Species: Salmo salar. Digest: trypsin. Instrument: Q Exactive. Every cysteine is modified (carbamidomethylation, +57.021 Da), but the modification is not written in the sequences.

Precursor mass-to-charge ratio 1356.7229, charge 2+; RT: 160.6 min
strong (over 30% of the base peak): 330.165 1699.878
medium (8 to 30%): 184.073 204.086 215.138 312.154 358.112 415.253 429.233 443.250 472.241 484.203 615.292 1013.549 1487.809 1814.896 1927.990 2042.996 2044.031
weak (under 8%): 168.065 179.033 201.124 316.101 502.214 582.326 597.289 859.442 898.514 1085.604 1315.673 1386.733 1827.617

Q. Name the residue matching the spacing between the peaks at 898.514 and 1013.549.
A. gap=115.035; residue=aspartate (D); residue mass=115.027

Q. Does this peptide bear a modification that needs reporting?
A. No reportable modification.

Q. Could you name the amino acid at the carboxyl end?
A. Arginine, R.

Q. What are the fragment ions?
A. 859.442 is y6 | 1085.604 is y8 +LI | 1386.733 is y11 +AMV | 1487.809 is y12 +T | 1699.878 is y14 +PD | 1814.896 is y15 +D | 1927.990 is y16 +L | 2042.996 is y17 +D | 215.138 is b2 +IT | 330.165 is b3 +D | 443.250 is b4 +I | 898.514 is b8 | 1013.549 is b9 +D | 312.154 is b3-H2O | 415.253 is a4 | 429.233 is int. TDIV | 472.241 is int. KDLD

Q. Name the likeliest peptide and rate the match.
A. ITDIVKDLDPDTAMVLINYIFFR
Conf.: 99%